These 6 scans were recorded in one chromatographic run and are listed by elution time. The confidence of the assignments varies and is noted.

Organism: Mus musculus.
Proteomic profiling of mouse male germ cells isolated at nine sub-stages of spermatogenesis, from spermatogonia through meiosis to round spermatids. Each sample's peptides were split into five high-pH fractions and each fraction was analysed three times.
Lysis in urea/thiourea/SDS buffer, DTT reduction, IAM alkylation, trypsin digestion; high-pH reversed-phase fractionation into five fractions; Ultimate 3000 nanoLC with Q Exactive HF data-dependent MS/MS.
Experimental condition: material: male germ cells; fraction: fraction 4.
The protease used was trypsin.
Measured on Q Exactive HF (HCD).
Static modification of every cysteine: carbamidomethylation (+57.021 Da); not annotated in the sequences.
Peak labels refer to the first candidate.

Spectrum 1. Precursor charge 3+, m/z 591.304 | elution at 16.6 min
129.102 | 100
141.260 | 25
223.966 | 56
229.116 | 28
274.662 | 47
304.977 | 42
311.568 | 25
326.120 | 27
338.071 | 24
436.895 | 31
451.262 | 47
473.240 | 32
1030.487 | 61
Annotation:
  274.662 b5(2+)
  451.262 b4
  473.240 y5
  1030.487 y12
Candidates:
* KQPPPPPPASGSSASGPGR (0.60)
* anything else (0.40)

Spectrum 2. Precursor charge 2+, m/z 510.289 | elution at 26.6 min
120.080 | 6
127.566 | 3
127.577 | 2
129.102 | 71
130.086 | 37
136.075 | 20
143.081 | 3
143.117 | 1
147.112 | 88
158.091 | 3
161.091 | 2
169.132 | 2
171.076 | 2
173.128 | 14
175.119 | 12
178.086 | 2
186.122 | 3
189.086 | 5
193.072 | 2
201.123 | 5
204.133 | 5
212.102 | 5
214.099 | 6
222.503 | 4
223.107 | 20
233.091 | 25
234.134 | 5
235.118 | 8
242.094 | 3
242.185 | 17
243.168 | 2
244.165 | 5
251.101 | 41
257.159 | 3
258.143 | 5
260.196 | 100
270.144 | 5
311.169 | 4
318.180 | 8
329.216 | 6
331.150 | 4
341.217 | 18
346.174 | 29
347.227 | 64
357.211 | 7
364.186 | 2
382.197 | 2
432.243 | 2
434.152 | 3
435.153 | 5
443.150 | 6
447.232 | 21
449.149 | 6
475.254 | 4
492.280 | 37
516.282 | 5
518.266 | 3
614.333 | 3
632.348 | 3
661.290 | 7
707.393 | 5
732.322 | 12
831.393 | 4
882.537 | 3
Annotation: no assignments
Candidates: not identified

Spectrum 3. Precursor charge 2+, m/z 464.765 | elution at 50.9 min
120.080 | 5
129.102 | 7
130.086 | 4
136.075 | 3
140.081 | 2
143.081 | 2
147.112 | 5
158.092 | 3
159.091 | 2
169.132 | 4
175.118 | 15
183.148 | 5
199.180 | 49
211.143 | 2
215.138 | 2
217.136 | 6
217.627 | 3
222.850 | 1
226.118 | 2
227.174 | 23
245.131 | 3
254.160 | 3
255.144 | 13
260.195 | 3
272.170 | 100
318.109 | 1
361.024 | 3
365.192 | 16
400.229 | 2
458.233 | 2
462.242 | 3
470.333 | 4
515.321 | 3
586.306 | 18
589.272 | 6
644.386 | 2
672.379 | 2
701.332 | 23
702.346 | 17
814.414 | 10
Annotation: no assignments
Candidates: unknown

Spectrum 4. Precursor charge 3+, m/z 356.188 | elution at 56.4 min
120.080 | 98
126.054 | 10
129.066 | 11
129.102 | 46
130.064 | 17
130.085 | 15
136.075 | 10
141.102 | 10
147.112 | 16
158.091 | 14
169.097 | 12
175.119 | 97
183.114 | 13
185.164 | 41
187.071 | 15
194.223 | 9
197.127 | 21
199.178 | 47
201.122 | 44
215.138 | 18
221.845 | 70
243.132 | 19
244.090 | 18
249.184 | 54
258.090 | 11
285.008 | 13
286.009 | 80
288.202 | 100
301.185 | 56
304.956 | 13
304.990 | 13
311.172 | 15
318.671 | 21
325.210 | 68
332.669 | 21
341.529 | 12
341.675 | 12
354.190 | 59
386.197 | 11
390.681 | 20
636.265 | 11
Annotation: no assignments
Candidates: unknown

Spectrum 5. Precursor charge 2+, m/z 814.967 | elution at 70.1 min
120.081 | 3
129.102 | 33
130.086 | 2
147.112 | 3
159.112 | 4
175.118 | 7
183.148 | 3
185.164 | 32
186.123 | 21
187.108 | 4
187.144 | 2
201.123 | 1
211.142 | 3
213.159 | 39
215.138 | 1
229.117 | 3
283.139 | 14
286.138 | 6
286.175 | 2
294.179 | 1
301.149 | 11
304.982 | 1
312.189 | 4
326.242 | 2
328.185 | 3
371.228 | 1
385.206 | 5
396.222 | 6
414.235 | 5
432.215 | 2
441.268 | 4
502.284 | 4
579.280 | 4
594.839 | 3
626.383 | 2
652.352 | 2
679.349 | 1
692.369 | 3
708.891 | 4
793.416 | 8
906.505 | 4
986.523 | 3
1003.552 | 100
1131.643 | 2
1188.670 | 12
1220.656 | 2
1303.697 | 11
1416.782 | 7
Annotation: no assignments
Candidates: unassigned

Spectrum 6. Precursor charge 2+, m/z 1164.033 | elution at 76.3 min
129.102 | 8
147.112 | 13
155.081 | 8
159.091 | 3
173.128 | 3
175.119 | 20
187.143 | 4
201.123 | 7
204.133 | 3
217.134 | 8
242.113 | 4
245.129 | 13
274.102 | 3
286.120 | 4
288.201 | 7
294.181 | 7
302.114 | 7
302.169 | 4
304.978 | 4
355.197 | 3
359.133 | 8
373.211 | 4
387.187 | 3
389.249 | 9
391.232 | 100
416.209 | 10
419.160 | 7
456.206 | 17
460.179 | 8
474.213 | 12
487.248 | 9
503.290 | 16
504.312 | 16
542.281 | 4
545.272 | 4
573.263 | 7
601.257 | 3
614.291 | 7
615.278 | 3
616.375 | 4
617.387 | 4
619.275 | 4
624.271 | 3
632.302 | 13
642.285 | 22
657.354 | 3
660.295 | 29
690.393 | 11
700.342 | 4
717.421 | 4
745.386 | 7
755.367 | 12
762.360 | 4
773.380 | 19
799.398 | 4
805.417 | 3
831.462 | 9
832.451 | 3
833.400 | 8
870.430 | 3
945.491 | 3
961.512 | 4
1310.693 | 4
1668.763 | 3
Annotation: no assignments
Candidates: no reliable match